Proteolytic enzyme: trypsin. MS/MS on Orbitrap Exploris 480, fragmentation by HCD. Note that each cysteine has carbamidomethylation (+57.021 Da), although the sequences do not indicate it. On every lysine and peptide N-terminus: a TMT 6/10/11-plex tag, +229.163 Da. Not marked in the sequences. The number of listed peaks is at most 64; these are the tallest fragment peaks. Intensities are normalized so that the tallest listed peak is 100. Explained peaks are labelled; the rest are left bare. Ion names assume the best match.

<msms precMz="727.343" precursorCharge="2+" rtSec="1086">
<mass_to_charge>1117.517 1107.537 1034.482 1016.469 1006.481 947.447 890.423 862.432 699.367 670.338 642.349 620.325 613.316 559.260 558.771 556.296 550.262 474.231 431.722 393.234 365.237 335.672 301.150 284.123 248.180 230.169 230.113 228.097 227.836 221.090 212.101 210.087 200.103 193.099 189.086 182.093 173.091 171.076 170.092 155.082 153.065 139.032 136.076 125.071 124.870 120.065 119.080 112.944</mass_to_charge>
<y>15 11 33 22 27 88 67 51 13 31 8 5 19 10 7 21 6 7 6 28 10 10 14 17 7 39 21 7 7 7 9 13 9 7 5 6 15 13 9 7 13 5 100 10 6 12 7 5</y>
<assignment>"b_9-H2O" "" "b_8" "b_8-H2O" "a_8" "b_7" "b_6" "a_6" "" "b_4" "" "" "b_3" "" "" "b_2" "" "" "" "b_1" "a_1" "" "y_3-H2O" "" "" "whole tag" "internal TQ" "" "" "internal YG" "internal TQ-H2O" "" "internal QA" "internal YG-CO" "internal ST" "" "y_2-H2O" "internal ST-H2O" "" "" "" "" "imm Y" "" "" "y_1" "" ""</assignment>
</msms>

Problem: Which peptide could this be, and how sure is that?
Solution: {"YYGGGYGSTQAT": 0.99}